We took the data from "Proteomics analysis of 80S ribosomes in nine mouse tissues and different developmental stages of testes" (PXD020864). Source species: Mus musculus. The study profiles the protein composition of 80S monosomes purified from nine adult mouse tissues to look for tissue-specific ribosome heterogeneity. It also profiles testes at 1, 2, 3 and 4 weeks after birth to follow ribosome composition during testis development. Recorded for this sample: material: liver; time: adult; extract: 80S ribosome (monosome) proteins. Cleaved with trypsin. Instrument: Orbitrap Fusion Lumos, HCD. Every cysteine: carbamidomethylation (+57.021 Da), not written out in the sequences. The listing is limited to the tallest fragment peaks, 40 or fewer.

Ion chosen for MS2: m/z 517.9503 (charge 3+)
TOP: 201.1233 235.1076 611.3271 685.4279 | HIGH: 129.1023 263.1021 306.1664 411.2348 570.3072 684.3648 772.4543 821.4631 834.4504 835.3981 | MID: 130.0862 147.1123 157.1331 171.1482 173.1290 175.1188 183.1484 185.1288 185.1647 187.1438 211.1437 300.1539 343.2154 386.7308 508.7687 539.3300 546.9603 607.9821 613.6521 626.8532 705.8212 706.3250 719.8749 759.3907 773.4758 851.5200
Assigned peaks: 157.1331 is a2, 175.1188 is y1, 185.1288 is b2, 300.1539 is b3, 570.3072 is y10++, 626.8532 is y11++, 684.3648 is y12++, 719.8749 is y13++, 851.5200 is y7
First choice: LADIGACAQIVHKR
Certainty: 90%
Not ruled out: none
Modifications: only the fixed ones | Elemental formula: C66H114N22O19S | Theoretical neutral mass: 1550.8351 Da | Precursor error: -3.9 ppm | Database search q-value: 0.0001 | Taxon: Mus musculus | Precursor neutral mass: 1550.829 Da